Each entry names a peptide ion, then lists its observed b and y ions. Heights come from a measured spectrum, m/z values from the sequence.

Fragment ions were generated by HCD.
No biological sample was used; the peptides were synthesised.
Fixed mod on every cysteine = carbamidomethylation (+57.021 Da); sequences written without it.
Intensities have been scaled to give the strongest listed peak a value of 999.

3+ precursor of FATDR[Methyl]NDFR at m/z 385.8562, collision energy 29
175.119 [110] = y1
219.113 [60] = b2
322.187 [999] = y2
361.191 [100] = y5 2+
418.704 [30] = y6 2+
437.214 [30] = y3
469.228 [300] = y7 2+
504.746 [450] = y8 2+
551.257 [40] = y4
834.374 [10] = b7

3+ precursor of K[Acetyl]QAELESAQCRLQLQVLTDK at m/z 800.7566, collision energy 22
147.113 [30] = y1
262.140 [20] = y2
299.171 [420] = b2
363.187 [30] = y3
370.208 [120] = b3
476.271 [20] = y4
499.251 [70] = b4
575.340 [20] = y5
612.335 [40] = b5
741.378 [30] = b6
751.411 [30] = y12 2+
786.930 [50] = y13 2+
792.894 [30] = b13 2+
830.446 [150] = y14 2+
849.436 [20] = b14 2+
894.967 [200] = y15 2+
913.465 [20] = b15 2+
951.509 [230] = y16 2+
962.999 [30] = b16 2+
1016.031 [260] = y17 2+
1019.541 [20] = b17 2+
1051.549 [999] = y18 2+
1115.578 [90] = y19 2+
1127.578 [20] = b19 2+

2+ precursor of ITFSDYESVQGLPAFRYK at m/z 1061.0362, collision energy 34
147.113 [20] = y1
215.139 [120] = b2
310.176 [20] = y2
362.207 [10] = b3
449.239 [40] = b4
466.277 [80] = y3
564.266 [70] = b5
613.346 [80] = y4
684.383 [60] = y5
727.330 [20] = b6
779.407 [30] = y13 2+
781.436 [999] = y6
836.920 [10] = y14 2+
856.372 [20] = b7
880.436 [40] = y15 2+
894.520 [80] = y7
951.541 [470] = y8
953.970 [60] = y16 2+
1004.494 [40] = y17 2+
1079.600 [430] = y9
1178.668 [170] = y10
1227.553 [20] = b11
1265.700 [400] = y11
1394.743 [230] = y12
1557.806 [130] = y13
1672.833 [80] = y14
1759.865 [70] = y15
1906.933 [30] = y16

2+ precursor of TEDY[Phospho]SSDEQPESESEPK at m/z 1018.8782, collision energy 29
231.098 [80] = b2
244.166 [290] = y2
346.124 [110] = b3
460.240 [90] = y4
589.154 [160] = b4
589.283 [80] = y5
676.186 [50] = b5
676.315 [130] = y6
763.218 [20] = b6
805.357 [20] = y7
878.245 [80] = b7
902.410 [999] = y8
903.833 [20] = y15 2+
1007.288 [80] = b8
1030.469 [180] = y9
1135.346 [130] = b9
1159.511 [90] = y10
1274.538 [120] = y11
1361.570 [120] = y12
1448.602 [120] = y13

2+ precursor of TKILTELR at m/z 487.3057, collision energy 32
175.119 [130] = y1
230.150 [290] = b2
288.203 [160] = y2
343.234 [170] = b3
417.246 [40] = y3
436.782 [60] = y7 2+
456.318 [20] = b4
518.293 [200] = y4
631.377 [629] = y5
744.461 [999] = y6
872.556 [10] = y7

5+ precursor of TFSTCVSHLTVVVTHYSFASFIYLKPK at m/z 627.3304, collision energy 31
147.113 [70] = y1
244.166 [529] = y2
249.123 [360] = b2
324.708 [160] = y5 2+
336.155 [40] = b3
372.261 [270] = y3
381.250 [80] = y6 2+
454.784 [40] = y7 2+
485.345 [360] = y4
498.300 [20] = y8 2+
617.300 [30] = b11 2+
648.408 [999] = y5
666.834 [20] = b12 2+
732.400 [20] = y12 2+
742.361 [20] = b20 3+
761.492 [310] = y6
784.103 [20] = y20 3+
800.930 [50] = y13 2+
813.114 [20] = y21 3+
835.422 [30] = b15 2+
851.454 [70] = y14 2+
899.480 [80] = y23 3+
916.954 [30] = b16 2+
933.163 [20] = y24 3+
950.522 [40] = y16 2+
960.470 [50] = b17 2+
995.592 [70] = y8
1034.004 [40] = b18 2+
1050.580 [40] = y18 2+
1066.630 [20] = y9
1069.522 [50] = b19 2+
1113.038 [60] = b20 2+
1213.698 [20] = y10
1233.593 [10] = b11
1300.730 [50] = y11
1463.793 [20] = y12

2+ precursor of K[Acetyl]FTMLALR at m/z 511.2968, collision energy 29
175.119 [70] = y1
288.203 [40] = y2
318.181 [240] = b2
359.240 [140] = y3
419.229 [140] = b3
472.324 [140] = y4
603.365 [210] = y5
704.412 [999] = y6
851.481 [280] = y7

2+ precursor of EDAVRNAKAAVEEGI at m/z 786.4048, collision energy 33
132.102 [349] = y1
189.123 [709] = y2
245.077 [290] = b2
316.114 [581] = b3
318.166 [325] = y3
415.182 [186] = b4
442.733 [128] = b8 2+
447.209 [221] = y4
478.251 [511] = b9 2+
513.770 [732] = b10 2+
546.277 [139] = y5
563.304 [232] = b11 2+
571.283 [314] = b5
617.314 [70] = y6
627.826 [523] = b12 2+
664.370 [511] = y13 2+
685.326 [244] = b6
688.351 [70] = y7
692.347 [651] = b13 2+
720.857 [488] = b14 2+
721.884 [93] = y14 2+
756.363 [859] = b7
816.446 [81] = y8
884.458 [929] = b8
955.496 [709] = b9
1026.533 [895] = b10
1125.601 [999] = b11
1157.627 [70] = y11
1254.644 [430] = b12
1440.708 [35] = b14

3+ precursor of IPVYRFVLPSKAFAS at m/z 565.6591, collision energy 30
106.050 [110] = y1
177.087 [80] = y2
211.144 [170] = b2
310.213 [20] = b3
324.155 [30] = y3
354.190 [589] = y7 2+
388.726 [60] = b6 2+
395.193 [20] = y4
410.732 [60] = y8 2+
438.261 [759] = b7 2+
460.266 [40] = y9 2+
494.803 [60] = b8 2+
523.287 [80] = y5
610.320 [100] = y6
611.851 [30] = y11 2+
629.377 [20] = b5
686.411 [20] = b12 2+
693.382 [350] = y12 2+
707.372 [999] = y7
742.917 [450] = y13 2+
776.445 [30] = b6
791.443 [779] = y14 2+
820.456 [110] = y8
875.514 [639] = b7
988.598 [100] = b8

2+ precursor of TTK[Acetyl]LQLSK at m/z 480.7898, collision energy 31
147.113 [170] = y1
203.103 [270] = b2
234.145 [380] = y2
347.229 [300] = y3
373.208 [110] = b3
379.742 [170] = y6 2+
430.266 [270] = y7 2+
475.287 [300] = y4
486.292 [50] = b4
588.372 [819] = y5
614.351 [30] = b5
727.435 [10] = b6
758.477 [999] = y6
859.525 [190] = y7

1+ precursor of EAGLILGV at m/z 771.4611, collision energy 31
175.108 [30] = y2
201.087 [30] = b2
258.108 [420] = b3
288.192 [80] = y3
371.193 [999] = b4
401.276 [60] = y4
484.277 [529] = b5
597.361 [70] = b6
654.382 [30] = b7

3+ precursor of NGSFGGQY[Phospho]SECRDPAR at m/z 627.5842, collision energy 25
172.072 [130] = b2
175.119 [20] = y1
259.104 [100] = b3
343.209 [140] = y3
387.687 [20] = y6 2+
495.725 [20] = y8 2+
617.240 [90] = y9 2+
681.269 [50] = y10 2+
709.780 [300] = y11 2+
738.290 [999] = y12 2+
769.772 [10] = b13 2+
811.825 [659] = y13 2+
855.341 [230] = y14 2+
883.851 [90] = y15 2+

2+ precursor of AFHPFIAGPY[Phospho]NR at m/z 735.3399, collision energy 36
175.119 [250] = y1
356.172 [519] = b3
600.293 [60] = b5
629.244 [40] = y4
686.266 [320] = y5
757.303 [330] = y6
870.387 [180] = y7
1017.455 [220] = y8
1114.508 [999] = y9

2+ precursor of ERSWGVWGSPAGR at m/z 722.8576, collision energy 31
175.119 [166] = y1
544.284 [166] = y6
658.336 [999] = y12 2+
730.363 [333] = y7
886.453 [333] = y9
1045.485 [166] = b9
1159.564 [333] = y11